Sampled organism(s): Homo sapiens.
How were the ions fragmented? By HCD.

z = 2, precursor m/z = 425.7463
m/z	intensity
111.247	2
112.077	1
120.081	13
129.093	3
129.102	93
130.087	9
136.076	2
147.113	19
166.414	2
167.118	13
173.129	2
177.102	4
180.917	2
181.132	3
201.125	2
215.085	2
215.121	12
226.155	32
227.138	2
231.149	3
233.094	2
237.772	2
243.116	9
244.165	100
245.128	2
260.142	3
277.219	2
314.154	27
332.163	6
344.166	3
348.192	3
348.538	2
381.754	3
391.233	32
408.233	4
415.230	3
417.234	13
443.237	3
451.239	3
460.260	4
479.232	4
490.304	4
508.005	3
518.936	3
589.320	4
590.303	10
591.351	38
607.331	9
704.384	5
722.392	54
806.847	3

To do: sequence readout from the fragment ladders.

Given a precursor m/z of 425.7463 and a charge of 2+, the neutral mass equals 849.478 Da.

y ions, from the C-terminus, starting at water plus a proton (19.018):
y1 147.113: +128.095 = K
y2 244.165: +97.052 = P
y3 391.233: +147.068 = F
y4 490.304: +99.071 = V
y5 591.351: +101.047 = T
y6 722.392: +131.041 = M
Last y -> MH+ (whole peptide): 128.09 = K

Starting from a proton (1.007), the b series reads from the N-terminus:
b2 260.142: +259.135 = a gap (could be K + M, in either order)
b4 460.260: +200.118 = a gap (could be L/I + S, or T + V, in either order)
b5 607.331: +147.071 = F
b6 704.384: +97.053 = P
Between the last b ion and the whole peptide (MH+ - H2O): 128.09 = K

The sequence assigned to this spectrum is KMTVFPK, and its computed mass is 849.478 Da.

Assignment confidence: 0.99
Marked peaks:
m/z 120.08: imm(F)
m/z 129.10: y1-18
m/z 130.09: y1-17
m/z 147.11: y1
m/z 173.13: int. TV-28
m/z 201.13: int. TV
m/z 215.09: int. MT-18
m/z 226.16: y2-18
m/z 227.14: y2-17
m/z 233.09: int. MT
m/z 243.12: b2-17
m/z 244.17: y2
m/z 245.13: int. FP
m/z 260.14: b2
m/z 314.15: int. MTV-18
m/z 332.16: int. MTV
m/z 344.17: b3-17
m/z 348.19: int. TVF
m/z 391.23: y3
m/z 417.23: p-17^2
m/z 443.24: b4-17
m/z 460.26: b4
m/z 479.23: int. MTVF
m/z 490.30: y4
m/z 589.32: b5-18
m/z 590.30: b5-17
m/z 591.35: y5
m/z 607.33: b5
m/z 704.38: b6
m/z 722.39: y6